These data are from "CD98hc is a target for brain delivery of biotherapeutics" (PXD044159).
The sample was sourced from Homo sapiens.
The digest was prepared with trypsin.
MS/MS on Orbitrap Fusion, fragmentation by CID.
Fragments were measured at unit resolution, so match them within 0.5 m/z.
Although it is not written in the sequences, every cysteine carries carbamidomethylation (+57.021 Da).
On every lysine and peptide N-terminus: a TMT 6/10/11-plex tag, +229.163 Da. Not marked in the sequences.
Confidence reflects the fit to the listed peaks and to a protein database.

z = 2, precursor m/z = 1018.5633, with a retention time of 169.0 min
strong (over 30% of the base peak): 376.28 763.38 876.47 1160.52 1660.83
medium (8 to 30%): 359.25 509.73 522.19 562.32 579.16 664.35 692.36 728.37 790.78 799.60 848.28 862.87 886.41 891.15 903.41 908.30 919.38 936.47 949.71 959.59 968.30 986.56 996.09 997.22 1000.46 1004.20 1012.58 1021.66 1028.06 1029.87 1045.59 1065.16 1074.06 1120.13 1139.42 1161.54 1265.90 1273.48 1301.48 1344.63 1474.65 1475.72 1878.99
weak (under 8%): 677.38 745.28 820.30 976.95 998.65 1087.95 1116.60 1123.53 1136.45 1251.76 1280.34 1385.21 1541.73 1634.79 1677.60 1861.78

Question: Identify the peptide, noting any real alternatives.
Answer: EYGIALPCLLDADK, probability 99%

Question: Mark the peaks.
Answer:
* 376.28 = y1
* 562.32 = y3
* 677.38 = y4
* 903.41 = y6
* 1160.52 = y8
* 1344.63 = y10
* 359.25 = b1
* 522.19 = b2
* 579.16 = b3
* 692.36 = b4
* 763.38 = b5
* 876.47 = b6
* 1474.65 = b11
* 1660.83 = b13
* 886.41 = y6-NH3
* 1045.59 = y7-H2O
* 745.28 = b5-H2O
* 1116.60 = b8-NH3
* 664.35 = a4
* 1161.54 = y8 iso1
* 1475.72 = b11 iso1

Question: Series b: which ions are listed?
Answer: b1, b2, b3, b4, b5, b6, b11 and b13.

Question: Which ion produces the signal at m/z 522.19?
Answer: Peak m/z 522.19 -> b2: the first 2 residues (EY), charge 1+.

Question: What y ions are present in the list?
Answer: y1, y3, y4, y6, y8 and y10.